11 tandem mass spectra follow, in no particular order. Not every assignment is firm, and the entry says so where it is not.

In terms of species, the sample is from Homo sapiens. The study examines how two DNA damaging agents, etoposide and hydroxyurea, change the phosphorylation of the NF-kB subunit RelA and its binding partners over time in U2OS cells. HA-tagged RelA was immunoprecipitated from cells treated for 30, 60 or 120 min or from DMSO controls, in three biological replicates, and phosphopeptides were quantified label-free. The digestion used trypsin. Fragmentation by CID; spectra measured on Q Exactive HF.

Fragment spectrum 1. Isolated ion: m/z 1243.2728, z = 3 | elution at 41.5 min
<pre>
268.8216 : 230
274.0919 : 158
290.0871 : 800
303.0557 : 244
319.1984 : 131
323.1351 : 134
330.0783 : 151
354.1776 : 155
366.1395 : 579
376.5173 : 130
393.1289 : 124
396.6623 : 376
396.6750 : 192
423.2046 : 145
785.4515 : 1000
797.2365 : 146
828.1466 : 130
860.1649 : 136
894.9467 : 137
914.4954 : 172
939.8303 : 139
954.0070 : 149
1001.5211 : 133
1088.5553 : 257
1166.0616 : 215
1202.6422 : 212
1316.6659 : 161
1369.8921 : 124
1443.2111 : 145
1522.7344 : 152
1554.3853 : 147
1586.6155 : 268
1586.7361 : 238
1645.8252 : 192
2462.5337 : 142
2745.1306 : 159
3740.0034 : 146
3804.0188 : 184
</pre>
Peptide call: LVSPPASAAASSPSSSPS(+79.97)PQPVSELDLSSEPQQLTAK
How sure: 40%
Competing matches: LVSPPASAAASSPSSS(+79.97)PSPQPVSELDLSSEPQQLTAK (prob. 5%); another sequence or form (prob. 55%)
Localization is not certain.
Peak annotations (first sequence): 319.1984 -> y3, 785.4515 -> y7, 914.4954 -> y8, 1001.5211 -> y9, 1088.5553 -> y10, 1316.6659 -> y12, 1645.8252 -> y15, 1166.0616 -> y21++, 354.1776 -> internal PQQ

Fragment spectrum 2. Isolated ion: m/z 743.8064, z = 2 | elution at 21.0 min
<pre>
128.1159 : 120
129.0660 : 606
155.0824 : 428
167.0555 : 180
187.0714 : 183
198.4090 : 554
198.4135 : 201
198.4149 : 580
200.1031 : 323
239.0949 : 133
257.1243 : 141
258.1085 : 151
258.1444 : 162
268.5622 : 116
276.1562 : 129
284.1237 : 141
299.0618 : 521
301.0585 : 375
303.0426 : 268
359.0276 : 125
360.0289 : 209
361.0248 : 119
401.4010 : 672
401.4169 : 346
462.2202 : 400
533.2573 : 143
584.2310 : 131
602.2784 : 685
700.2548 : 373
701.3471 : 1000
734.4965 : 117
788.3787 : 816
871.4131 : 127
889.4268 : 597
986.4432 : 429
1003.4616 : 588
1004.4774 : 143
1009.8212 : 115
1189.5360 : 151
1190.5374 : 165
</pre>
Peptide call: GAAGENTSVS(+79.97)AGEEK
How sure: 99%
Competing matches: none in contention
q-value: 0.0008 | Protein: Testis-specific Y-encoded-like protein 5 (TSPYL5, Q86VY4) | Species: Homo sapiens
Peak annotations: 276.1562 -> y2, 462.2202 -> y4, 533.2573 -> y5, 700.2548 -> y6, 129.0660 -> b2, 200.1031 -> b3, 257.1243 -> b4, 258.1444 -> y2-H2O, 602.2784 -> y6-H3PO4, 701.3471 -> y7-H3PO4, 788.3787 -> y8-H3PO4, 889.4268 -> y9-H3PO4, 1003.4616 -> y10-H3PO4, 1189.5360 -> y12-H3PO4, 584.2310 -> b7-NH3, 187.0714 -> internal GE, 258.1085 -> internal AGE, 1190.5374 -> y12-H3PO4 M+1

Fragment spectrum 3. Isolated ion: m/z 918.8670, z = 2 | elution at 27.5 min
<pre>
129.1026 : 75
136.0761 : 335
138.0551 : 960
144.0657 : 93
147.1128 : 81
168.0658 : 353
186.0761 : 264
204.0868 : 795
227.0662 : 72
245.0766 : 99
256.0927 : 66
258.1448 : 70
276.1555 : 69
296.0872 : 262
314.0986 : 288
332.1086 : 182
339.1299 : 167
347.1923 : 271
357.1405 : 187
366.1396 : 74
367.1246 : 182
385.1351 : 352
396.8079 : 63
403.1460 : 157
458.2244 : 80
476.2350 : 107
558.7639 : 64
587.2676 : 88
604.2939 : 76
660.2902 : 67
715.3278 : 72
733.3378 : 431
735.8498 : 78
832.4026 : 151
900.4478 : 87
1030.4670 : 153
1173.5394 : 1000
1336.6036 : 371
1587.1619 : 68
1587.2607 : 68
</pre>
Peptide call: EDSAYGS(+79.97)QSVEQEAEK
How sure: 98%
Competing matches: none in contention
Protein: Nuclear factor NF-kappa-B p100 subunit (NFKB2, Q00653) | Species: Homo sapiens
Peak annotations: 147.1128 -> y1, 276.1555 -> y2, 347.1923 -> y3, 476.2350 -> y4, 604.2939 -> y5, 733.3378 -> y6, 832.4026 -> y7, 245.0766 -> b2, 332.1086 -> b3, 403.1460 -> b4, 129.1026 -> y1-H2O, 258.1448 -> y2-H2O, 458.2244 -> y4-H2O, 587.2676 -> y5-NH3, 715.3278 -> y6-H2O, 1030.4670 -> y9-NH3, 558.7639 -> y10-H3PO4++, 1173.5394 -> y11-H3PO4, 1336.6036 -> y12-H3PO4, 227.0662 -> b2-H2O, 314.0986 -> b3-H2O, 385.1351 -> b4-H2O, 136.0761 -> immonium Y

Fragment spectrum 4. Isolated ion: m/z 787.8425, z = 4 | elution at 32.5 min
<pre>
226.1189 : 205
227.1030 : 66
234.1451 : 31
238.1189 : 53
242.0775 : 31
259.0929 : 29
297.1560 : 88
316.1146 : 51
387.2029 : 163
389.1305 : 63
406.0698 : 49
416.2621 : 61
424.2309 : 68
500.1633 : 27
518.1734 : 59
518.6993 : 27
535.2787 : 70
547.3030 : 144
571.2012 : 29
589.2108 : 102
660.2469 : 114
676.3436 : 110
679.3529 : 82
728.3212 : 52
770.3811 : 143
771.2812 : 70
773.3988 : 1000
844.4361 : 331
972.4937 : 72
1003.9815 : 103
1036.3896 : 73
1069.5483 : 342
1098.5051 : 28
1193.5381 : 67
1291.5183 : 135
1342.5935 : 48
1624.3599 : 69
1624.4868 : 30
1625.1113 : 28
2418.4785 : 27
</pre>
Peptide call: DSGEEAAEPSAPSRT(+79.97)PQC(+57.02)EPQAPEMLQR
How sure: 60%
Competing matches: DSGEEAAEPSAPS(+79.97)RTPQC(+57.02)EPQAPEMLQR (prob. 30%)
Localization is not certain.
Protein: Nuclear factor NF-kappa-B p100 subunit (NFKB2, Q00653) | Species: Homo sapiens
Peak annotations (first sequence): 416.2621 -> y3, 547.3030 -> y4, 676.3436 -> y5, 773.3988 -> y6, 387.2029 -> y6++, 844.4361 -> y7, 972.4937 -> y8, 1069.5483 -> y9, 535.2787 -> y9++, 389.1305 -> b4, 518.1734 -> b5, 589.2108 -> b6, 660.2469 -> b7, 1003.9815 -> y17-H3PO4++, 242.0775 -> b3-H2O, 500.1633 -> b5-H2O, 571.2012 -> b6-H2O, 771.2812 -> b8-H2O, 226.1189 -> internal PQ, 227.1030 -> internal EP, 259.0929 -> internal EE, 297.1560 -> internal PQA, 316.1146 -> internal GEE

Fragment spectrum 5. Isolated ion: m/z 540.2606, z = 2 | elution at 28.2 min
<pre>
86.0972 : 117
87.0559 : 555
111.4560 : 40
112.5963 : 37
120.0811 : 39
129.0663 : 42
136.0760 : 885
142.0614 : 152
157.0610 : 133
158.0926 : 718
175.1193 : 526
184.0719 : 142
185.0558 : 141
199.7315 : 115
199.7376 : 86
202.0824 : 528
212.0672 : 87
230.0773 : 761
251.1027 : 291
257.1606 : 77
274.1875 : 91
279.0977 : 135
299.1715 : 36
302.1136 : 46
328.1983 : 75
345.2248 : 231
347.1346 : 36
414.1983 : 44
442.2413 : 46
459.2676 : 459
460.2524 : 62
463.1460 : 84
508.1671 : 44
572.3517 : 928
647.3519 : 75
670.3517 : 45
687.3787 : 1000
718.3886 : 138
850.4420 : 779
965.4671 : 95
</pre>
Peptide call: NDQDYVLGR
How sure: 50%
Competing matches: another sequence or form (prob. 50%)
Peak annotations: 175.1193 -> y1, 345.2248 -> y3, 850.4420 -> y7, 965.4671 -> y8, 230.0773 -> b2, 158.0926 -> y1-NH3, 328.1983 -> y3-NH3, 212.0672 -> b2-H2O, 87.0559 -> a1, 202.0824 -> a2, 251.1027 -> internal DY-CO, 279.0977 -> internal DY, 86.0972 -> immonium L/I, 136.0760 -> immonium Y

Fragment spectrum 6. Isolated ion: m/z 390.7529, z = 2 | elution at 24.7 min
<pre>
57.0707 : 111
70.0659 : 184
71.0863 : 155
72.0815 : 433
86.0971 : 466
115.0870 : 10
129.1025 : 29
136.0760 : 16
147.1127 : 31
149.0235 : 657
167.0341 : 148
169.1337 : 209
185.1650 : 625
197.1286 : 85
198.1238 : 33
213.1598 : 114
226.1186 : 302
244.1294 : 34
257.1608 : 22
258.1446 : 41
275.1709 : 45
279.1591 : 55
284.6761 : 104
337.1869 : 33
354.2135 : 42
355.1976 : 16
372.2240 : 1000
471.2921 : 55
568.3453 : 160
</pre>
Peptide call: VLPVPQK
How sure: 95%
Competing matches: none in contention
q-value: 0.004 | Protein: Beta-casein (CSN2, P02666) | Species: Bos taurus
Peak annotations: 147.1127 -> y1, 275.1709 -> y2, 372.2240 -> y3, 471.2921 -> y4, 568.3453 -> y5, 284.6761 -> y5++, 213.1598 -> b2, 129.1025 -> y1-H2O, 257.1608 -> y2-H2O, 258.1446 -> y2-NH3, 354.2135 -> y3-H2O, 355.1976 -> y3-NH3, 185.1650 -> a2, 169.1337 -> internal PV-CO, 197.1286 -> internal PV, 198.1238 -> internal PQ-CO, 226.1186 -> internal PQ, 70.0659 -> immonium P, 72.0815 -> immonium V, 86.0971 -> immonium L/I

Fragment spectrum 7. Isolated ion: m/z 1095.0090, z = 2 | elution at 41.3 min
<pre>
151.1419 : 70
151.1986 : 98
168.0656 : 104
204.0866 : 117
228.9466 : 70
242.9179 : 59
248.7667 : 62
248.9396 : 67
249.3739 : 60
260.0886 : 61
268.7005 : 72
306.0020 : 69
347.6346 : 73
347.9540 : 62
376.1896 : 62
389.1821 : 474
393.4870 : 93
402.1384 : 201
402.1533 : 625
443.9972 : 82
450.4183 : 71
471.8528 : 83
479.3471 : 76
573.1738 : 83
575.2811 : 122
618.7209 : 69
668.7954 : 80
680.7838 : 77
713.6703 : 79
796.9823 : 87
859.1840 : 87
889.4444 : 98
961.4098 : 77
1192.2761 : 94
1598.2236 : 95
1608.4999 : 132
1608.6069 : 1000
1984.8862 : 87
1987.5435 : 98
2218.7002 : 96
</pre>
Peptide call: unassigned

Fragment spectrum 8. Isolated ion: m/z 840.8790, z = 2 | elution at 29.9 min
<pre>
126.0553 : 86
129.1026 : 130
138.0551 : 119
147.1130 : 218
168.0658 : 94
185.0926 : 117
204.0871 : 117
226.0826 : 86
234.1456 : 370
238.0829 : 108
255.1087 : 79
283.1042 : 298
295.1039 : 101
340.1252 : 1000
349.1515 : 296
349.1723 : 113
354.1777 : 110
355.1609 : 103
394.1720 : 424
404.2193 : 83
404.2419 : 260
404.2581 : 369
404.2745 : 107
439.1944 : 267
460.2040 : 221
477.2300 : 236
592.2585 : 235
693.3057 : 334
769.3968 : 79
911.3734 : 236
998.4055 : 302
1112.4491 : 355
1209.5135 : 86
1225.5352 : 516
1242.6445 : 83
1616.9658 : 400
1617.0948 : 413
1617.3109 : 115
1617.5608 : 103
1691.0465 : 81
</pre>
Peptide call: not identified

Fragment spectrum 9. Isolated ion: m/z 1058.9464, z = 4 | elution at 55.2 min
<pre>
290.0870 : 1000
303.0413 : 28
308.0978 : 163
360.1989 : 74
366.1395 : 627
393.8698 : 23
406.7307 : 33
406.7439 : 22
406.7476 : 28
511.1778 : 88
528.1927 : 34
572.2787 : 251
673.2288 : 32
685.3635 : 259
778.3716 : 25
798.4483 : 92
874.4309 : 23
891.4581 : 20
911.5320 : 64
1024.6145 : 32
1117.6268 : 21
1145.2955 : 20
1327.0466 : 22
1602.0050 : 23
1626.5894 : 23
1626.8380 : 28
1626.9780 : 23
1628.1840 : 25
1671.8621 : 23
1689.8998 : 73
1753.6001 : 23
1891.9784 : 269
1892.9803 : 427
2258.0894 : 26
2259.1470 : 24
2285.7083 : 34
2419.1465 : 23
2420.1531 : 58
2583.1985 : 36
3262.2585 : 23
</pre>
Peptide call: no reliable match

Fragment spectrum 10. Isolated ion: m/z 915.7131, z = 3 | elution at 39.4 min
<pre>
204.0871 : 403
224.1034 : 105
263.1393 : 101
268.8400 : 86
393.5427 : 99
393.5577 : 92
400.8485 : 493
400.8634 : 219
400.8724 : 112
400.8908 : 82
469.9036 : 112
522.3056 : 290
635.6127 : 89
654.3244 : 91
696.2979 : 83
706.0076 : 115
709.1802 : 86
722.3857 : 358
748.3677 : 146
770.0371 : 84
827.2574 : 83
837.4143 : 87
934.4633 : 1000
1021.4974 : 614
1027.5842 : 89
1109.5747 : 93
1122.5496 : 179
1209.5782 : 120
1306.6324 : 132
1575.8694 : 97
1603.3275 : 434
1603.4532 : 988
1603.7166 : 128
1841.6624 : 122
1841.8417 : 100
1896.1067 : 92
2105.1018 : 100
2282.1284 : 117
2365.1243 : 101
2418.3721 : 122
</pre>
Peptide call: QPNEGS(+79.97)SSQEEEGPSTSPDAESLFR
How sure: 35%
Competing matches: QPNEGSS(+79.97)SQEEEGPSTSPDAESLFR (prob. 30%); QPNEGSSS(+79.97)QEEEGPSTSPDAESLFR (prob. 25%)
Localization is not certain.
Protein: Melanoma-associated antigen 4 (MAGEA4, P43358) | Species: Homo sapiens
Peak annotations (first sequence): 522.3056 -> y4, 722.3857 -> y6, 837.4143 -> y7, 934.4633 -> y8, 1021.4974 -> y9, 1122.5496 -> y10, 1209.5782 -> y11, 1306.6324 -> y12, 1603.7166 -> y15-H2O

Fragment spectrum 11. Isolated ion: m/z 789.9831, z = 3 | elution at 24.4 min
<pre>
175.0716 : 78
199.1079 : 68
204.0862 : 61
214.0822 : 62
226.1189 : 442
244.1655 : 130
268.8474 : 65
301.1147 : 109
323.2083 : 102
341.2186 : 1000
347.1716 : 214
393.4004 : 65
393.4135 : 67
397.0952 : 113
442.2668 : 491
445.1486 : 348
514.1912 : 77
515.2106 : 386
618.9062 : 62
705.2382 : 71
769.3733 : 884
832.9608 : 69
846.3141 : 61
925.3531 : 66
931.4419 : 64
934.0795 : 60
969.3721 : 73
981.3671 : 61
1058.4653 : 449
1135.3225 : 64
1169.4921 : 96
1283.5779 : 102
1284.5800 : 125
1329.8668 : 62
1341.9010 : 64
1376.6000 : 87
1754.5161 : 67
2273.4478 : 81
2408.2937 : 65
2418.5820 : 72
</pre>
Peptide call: SSGSSGC(+57.02)PS(+79.97)PTPQSSDPDDTPPK
How sure: 55%
Competing matches: SSGSSGC(+57.02)PSPT(+79.97)PQSSDPDDTPPK (prob. 20%); SSGS(+79.97)SGC(+57.02)PSPTPQSSDPDDTPPK (prob. 5%); another sequence or form (prob. 20%)
Localization is not certain.
Peak annotations (first sequence): 244.1655 -> y2, 341.2186 -> y3, 442.2668 -> y4, 769.3733 -> y7, 1058.4653 -> y10, 1283.5779 -> y12, 175.0716 -> b2, 323.2083 -> y3-H2O, 1169.4921 -> y11-NH3, 214.0822 -> b3-H2O, 301.1147 -> b4-H2O, 199.1079 -> internal PT, 226.1189 -> internal PQ, 515.2106 -> internal PQSSD, 1284.5800 -> y12 M+1